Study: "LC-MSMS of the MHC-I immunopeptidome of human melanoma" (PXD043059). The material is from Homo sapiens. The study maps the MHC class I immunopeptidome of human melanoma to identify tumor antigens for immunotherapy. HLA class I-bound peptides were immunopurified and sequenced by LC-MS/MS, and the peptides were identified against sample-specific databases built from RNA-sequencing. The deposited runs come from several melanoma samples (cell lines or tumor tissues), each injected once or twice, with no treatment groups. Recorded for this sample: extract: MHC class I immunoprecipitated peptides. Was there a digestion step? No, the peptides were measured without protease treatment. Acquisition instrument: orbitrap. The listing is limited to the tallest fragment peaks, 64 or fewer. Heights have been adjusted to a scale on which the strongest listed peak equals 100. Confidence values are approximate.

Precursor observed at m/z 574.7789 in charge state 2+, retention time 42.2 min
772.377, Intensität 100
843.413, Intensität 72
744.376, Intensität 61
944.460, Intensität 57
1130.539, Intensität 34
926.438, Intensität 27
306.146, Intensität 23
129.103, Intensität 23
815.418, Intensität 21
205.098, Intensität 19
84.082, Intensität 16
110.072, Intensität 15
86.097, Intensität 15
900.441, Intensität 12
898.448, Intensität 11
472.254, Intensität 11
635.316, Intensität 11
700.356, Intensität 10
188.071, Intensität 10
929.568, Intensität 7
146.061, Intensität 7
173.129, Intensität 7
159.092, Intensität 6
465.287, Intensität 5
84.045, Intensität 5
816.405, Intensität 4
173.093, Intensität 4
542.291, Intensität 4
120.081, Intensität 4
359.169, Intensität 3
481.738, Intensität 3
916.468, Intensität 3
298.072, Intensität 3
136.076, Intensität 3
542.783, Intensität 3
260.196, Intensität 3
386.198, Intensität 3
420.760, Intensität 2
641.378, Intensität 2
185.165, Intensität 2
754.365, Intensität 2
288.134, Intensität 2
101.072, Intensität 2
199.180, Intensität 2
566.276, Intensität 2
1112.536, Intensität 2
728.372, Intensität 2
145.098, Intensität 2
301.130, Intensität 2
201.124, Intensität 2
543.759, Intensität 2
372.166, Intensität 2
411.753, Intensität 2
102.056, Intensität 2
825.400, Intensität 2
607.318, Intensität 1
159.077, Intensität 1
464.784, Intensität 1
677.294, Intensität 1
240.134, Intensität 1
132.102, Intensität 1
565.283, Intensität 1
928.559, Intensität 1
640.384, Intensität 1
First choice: TVRDYHATW
How sure: 0.99
Other possibilities: none close
Share of listed intensity explained: 64% | Backbone bonds with an ion: 6 of 8 | Taxon: Homo sapiens | Observed mass: 1147.543 Da
Peak annotations: {"772.377": "b6", "843.413": "b7", "744.376": "a6", "944.460": "b8", "306.146": "y2", "815.418": "a7", "205.098": "y1", "110.072": "imm. H", "472.254": "b4", "635.316": "b5", "173.129": "a2", "159.092": "imm. W", "173.093": "int(AT)", "359.169": "y3-H2O", "916.468": "a8", "136.076": "imm. Y", "754.365": "b6-H2O", "288.134": "y2-H2O", "145.098": "int(AT-CO)", "301.130": "int(YH)", "201.124": "b2", "372.166": "int(YHA)", "825.400": "b7-H2O", "607.318": "a5"}